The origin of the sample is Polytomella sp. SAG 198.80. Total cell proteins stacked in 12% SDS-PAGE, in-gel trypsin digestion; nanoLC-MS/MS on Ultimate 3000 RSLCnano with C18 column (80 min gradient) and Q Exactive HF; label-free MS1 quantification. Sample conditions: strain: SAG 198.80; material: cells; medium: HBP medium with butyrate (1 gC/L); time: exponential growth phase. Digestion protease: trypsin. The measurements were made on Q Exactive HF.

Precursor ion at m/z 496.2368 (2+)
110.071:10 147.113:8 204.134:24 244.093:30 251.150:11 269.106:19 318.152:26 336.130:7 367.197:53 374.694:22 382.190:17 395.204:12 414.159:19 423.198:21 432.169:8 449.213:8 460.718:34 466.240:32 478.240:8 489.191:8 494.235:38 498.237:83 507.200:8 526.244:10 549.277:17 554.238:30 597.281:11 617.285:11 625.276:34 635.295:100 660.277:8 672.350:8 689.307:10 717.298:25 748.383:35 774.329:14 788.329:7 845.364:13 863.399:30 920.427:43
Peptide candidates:
1) AGDLHMYGK (confidence 99%)
Chemical formula: C43H66N12O13S | Matched intensity: 75% | Backbone bonds with an ion: 7 of 8 | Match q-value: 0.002 | Protein match: methylmalonate-semialdehyde dehydrogenase (CoA acylating) (PPAR00522_LOCUS416, A0A7S0UIT6) | Precursor neutral mass: 990.459 Da | Termini: one end was not made by the enzyme | Order taken from the database: G2-D3
Labelled peaks: immonium H = 110.07 | y1 = 147.11 | y2 = 204.13 | b3 = 244.09 | int(LH) = 251.15 | int(HM) = 269.11 | y5^2+ = 318.15 | y3 = 367.20 | y6^2+ = 374.69 | int(LHM) = 382.19 | y7-18^2+ = 423.20 | int(HMY) = 432.17 | y8^2+ = 460.72 | a5 = 466.24 | int(HMYG) = 489.19 | b5 = 494.24 | y4 = 498.24 | a6 = 597.28 | b6 = 625.28 | y5 = 635.30 | y6 = 748.38 | b8 = 845.36 | y8 = 920.43